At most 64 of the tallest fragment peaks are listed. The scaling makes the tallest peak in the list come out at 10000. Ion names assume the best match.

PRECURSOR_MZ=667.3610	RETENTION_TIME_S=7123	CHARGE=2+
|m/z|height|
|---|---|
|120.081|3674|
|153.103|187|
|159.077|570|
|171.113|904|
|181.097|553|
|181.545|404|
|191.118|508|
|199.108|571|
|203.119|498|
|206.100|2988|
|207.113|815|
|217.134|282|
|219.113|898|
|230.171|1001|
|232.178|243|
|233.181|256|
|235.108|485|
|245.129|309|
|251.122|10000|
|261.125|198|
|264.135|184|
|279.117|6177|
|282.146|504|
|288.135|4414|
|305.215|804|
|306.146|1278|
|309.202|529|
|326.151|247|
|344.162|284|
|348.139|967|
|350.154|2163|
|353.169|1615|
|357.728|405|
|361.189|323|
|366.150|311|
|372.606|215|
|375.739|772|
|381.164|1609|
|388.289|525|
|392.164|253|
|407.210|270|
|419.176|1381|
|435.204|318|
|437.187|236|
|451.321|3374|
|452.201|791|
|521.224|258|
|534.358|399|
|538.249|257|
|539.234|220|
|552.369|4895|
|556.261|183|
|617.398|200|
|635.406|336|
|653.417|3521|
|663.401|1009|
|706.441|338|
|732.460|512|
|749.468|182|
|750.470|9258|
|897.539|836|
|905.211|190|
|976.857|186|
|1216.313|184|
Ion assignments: immonium F (120.081), internal AS (159.077), internal PT-CO (171.113), internal PT-H2O (181.097), internal FA-CO (191.118), internal PT (199.108), internal SF-CO (207.113), internal FP-CO (217.134), internal FA (219.113), internal SF (235.108), internal FP (245.129), a2 (251.122), b2 (279.117), internal FAS-H2O (288.135), cleaved tag (305.215), internal FAS (306.146), b3 (350.154), y4^2+ (375.739), b4-H2O (419.176), b4 (437.187), y1 (451.321), y2-H2O (534.358), y2 (552.369), y3-H2O (635.406), y3 (653.417), y4-H2O (732.460), y4 (750.470), y5 (897.539)
Matches:
* MFASFPTTK(+304.21), probability 99%
Monoisotopic mass: 1332.7072 Da
Precursor mass error: +0.1 ppm
Explained intensity: 77%
Bonds covered: 7 of 8

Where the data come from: The sample comes from Mus musculus. Sample conditions: strain: Ts65Dn x B6C3F1 offspring; material: cerebral cortex synaptic fraction; extract: Triton-insoluble synaptic fraction. Cleaved with trypsin. Run on Orbitrap Fusion.